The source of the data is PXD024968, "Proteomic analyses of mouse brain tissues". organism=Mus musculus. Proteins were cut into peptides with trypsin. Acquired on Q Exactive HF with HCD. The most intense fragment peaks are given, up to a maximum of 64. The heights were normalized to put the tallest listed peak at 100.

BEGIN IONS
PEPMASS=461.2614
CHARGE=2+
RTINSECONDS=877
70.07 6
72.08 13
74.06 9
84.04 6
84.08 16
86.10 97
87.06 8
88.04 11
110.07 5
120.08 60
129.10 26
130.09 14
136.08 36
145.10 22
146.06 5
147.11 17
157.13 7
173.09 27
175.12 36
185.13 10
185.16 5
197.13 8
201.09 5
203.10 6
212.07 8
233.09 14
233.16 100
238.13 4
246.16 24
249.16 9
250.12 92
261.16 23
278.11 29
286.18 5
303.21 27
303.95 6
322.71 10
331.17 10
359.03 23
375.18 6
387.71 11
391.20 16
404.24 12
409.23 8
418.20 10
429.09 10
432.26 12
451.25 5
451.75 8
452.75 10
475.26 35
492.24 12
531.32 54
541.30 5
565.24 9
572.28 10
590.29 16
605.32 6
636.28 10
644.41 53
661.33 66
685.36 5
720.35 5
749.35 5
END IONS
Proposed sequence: NYIVEKR (99%)
Elemental formula: C41H68N12O12 | Error: +0.3 ppm | Backbone bonds with an ion: 6 of 6 | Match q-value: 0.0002 | Neutral mass: 920.508 Da | Order taken from the database: none
Fragment assignments: Imm-V = 72.08 | Imm-E-H2O = 84.04 | Imm-K-NH3 = 84.08 | Imm-L/I = 86.10 | a1 = 87.06 | Imm-Y = 136.08 | y1 = 175.12 | a2 = 250.12 | b2 = 278.11 | y2 = 303.21 | y5++ = 322.71 | b3 = 391.20 | y6++ = 404.24 | y3 = 432.26 | precursor-NH3++ = 452.75 | y4 = 531.32 | y5 = 644.41